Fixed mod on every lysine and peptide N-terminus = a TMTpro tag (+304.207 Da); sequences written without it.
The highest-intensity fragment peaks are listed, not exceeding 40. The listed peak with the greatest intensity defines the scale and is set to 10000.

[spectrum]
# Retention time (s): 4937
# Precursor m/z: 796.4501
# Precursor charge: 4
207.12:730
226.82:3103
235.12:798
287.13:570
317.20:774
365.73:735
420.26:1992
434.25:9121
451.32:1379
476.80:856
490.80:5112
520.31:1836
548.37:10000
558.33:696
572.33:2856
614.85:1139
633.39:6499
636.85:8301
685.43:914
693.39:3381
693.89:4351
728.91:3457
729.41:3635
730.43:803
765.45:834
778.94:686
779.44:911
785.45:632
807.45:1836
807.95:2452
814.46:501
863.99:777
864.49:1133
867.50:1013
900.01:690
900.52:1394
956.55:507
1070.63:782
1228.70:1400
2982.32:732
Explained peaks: 451.32 = y1 +K, 548.37 = y2 +P, 685.43 = y3 +H, 900.52 = y5 +NT, 1070.63 = y7 +GL, 1228.70 = y9 +GT, 614.85 = y9++, 778.94 = y13++, 807.45 = y14++ +G, 863.99 = y15++ +L, 520.31 = b2 +NT, 633.39 = b3 +L, 867.50 = b5 +PH, 434.25 = b5++, 490.80 = b6++ +L, 572.33 = b7++ +Y, 636.85 = b8++ +E, 693.39 = b9++ +L, 728.91 = b10++ +A, 785.45 = b11++ +L, 207.12 = int PH-CO, 235.12 = int PH, 287.13 = int GGTA, 693.89 = b9++ 13C, 729.41 = b10++ 13C, 779.44 = y13++ 13C, 807.95 = y14++ 13C, 864.49 = y15++ 13C
Possible peptides:
* NTLPHLYELALGGTAVGTGLNTHPK 99%
PTMs: only the fixed ones; Elemental formula: C131[13C]14H234N34[15N]4O41; Calculated monoisotopic mass: 3181.7745 Da; Precursor error: -1.0 ppm; Share of listed intensity explained: 86%; Cleavages seen: 16 of 24; Measured neutral mass: 3181.771 Da; Residues whose order the peaks leave open: N1-T2, P4-H5, G13-V16, G17-T18, G19-L20, N21-T22

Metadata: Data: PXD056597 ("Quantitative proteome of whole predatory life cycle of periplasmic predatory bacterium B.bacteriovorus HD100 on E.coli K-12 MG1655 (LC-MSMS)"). In terms of species, the sample is from Bdellovibrio bacteriovorus HD100. The peptides result from digestion with trypsin. Which instrument? Orbitrap Fusion Lumos.